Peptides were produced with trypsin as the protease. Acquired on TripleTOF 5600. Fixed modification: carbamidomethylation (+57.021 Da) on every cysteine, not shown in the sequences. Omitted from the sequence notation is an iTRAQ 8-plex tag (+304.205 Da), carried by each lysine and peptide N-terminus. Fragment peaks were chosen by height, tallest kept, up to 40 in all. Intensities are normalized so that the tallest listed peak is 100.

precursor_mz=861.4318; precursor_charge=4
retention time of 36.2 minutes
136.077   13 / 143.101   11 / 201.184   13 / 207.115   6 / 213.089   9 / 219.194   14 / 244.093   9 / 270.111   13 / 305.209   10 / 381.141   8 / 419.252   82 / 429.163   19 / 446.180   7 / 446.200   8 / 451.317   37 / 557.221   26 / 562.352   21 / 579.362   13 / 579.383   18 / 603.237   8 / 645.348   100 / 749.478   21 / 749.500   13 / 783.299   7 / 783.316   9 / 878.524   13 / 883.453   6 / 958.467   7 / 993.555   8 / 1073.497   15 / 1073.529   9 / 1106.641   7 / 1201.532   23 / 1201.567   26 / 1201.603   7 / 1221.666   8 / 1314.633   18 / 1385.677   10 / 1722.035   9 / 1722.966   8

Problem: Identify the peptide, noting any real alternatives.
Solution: NPEPSEDQIAYEGPDFQDLDEGLQK
Posterior probability: 99%

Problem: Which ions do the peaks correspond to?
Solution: 136.077 is Y immonium | 244.093 is DQ internal | 305.209 is intact tag | 419.252 is b1 | 429.163 is PSED internal | 451.317 is y1 | 557.221 is PSEDQ internal | 562.352 is y2-NH3 | 579.383 is y2 | 603.237 is PDFQD internal | 645.348 is b3 | 749.478 is y4 | 878.524 is y5 | 883.453 is y13^2 | 958.467 is b6 | 993.555 is y6 | 1073.497 is b7 | 1106.641 is y7 | 1201.567 is b8 | 1221.666 is y8 | 1314.633 is b9 | 1385.677 is b10

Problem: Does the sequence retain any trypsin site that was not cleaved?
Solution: Missed cleavages: none.